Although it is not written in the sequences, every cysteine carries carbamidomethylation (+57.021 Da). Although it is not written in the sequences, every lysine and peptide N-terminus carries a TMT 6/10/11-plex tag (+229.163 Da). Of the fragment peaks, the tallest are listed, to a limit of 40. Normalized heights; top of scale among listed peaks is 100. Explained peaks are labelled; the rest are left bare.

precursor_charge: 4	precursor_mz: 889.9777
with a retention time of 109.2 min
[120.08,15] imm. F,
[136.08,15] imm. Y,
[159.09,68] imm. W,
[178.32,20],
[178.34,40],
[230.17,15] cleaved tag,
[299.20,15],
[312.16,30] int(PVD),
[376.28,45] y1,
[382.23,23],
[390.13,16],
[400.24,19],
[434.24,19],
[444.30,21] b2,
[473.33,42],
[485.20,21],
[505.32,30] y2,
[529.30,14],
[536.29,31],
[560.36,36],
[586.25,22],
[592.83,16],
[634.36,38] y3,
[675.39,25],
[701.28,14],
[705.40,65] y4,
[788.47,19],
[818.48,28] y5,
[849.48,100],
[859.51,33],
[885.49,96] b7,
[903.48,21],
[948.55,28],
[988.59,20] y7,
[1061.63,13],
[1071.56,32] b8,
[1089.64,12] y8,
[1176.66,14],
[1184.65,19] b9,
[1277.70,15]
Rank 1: TIPGDTAWLLYDTYGFPVDLTGLIAEEK
Certainty: high
Lower-ranked matches: none
Mass error: +0.6 ppm; Explained intensity: 47%; Protein's organism: Homo sapiens; Neutral mass: 3555.882 Da

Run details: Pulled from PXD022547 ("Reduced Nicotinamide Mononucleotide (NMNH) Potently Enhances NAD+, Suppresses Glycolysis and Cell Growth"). The sample derives from Homo sapiens. Sample conditions: material: cultured cells. Cleaved with trypsin. Data were collected with HCD fragmentation on Orbitrap Fusion Lumos.